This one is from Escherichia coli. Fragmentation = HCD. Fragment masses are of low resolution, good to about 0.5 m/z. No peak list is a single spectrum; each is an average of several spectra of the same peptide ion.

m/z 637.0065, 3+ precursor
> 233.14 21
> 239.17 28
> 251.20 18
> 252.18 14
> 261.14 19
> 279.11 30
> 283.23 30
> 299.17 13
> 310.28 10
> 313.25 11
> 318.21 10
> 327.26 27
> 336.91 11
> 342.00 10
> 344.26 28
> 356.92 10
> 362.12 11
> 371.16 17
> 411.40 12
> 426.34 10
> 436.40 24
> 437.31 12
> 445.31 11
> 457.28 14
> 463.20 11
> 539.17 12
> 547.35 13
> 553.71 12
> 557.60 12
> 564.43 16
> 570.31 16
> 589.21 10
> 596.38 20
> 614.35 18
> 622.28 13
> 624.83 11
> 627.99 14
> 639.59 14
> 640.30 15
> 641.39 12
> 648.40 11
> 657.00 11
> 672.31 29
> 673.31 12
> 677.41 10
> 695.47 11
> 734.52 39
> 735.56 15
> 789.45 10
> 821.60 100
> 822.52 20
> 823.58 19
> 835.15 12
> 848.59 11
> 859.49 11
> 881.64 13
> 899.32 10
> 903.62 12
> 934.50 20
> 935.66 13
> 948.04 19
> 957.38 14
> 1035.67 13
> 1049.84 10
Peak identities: 821.60 y(8)+, 734.52 y(7)+, 279.11 b(2)+, 436.40 y(4)+, 822.52 y(8)+ isotope, 261.14 b(2)-H2O+, 614.35 b(5)+, 564.43 y(5)+, 735.56 y(7)+ isotope, 1035.67 y(10)+, 411.40 y(8)++, 648.40 y(12)++, 677.41 y(6)+
Match: YDFSTPYTISGIQAL(+6)VK, 0.99
Modified residues: a heavy SILAC label on L15; Chemical formula: C83[13C]6H135N19O27; Intensity explained: 31%; Bonds covered: 8 of 16; Organism: Escherichia coli